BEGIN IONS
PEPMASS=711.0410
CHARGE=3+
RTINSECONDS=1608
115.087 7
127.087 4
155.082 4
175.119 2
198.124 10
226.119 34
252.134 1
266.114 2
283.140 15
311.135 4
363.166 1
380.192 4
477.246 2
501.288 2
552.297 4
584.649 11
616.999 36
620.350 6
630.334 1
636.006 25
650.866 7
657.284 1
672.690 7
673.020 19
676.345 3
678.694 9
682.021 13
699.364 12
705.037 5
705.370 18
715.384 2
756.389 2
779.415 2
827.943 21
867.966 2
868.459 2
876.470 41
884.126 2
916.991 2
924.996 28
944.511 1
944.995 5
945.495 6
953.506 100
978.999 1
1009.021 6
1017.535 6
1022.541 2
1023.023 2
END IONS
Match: PQGPPPQEGNKPQRPPPPGR
Assignment confidence: 0.99
Precursor mass error: -3.3 ppm | Protein's organism: Homo sapiens | Measured neutral mass: 2130.101 Da
Fragment assignments:
175.119 y1 +R
620.350 y6
501.288 y9++ +PQR
650.866 y12++ +GNK
715.384 y13++ +E
779.415 y14++ +Q
827.943 y15++ +P
876.470 y16++ +P
924.996 y17++ +P
616.999 y17+++
953.506 y18++ +G
636.006 y18+++
1017.535 y19++ +Q
678.694 y19+++
226.119 b2 +PQ
283.140 b3 +G
380.192 b4 +P
477.246 b5 +P
756.389 b14++
978.999 b19++
944.995 y18-NH3++
1009.021 y19-NH3++
266.114 b3-NH3
363.166 b4-NH3
198.124 a2
705.037 precursor-H2O+++
705.370 precursor-NH3+++
127.087 int(GP-CO)
155.082 int(GP)
252.134 int(GPP)
945.495 y18-NH3++ 13C

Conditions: Material from Homo sapiens was analysed. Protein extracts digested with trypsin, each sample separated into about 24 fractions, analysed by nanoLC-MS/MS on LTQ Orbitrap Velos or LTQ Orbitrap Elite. The digest was prepared with trypsin. Method used for fragmentation: HCD.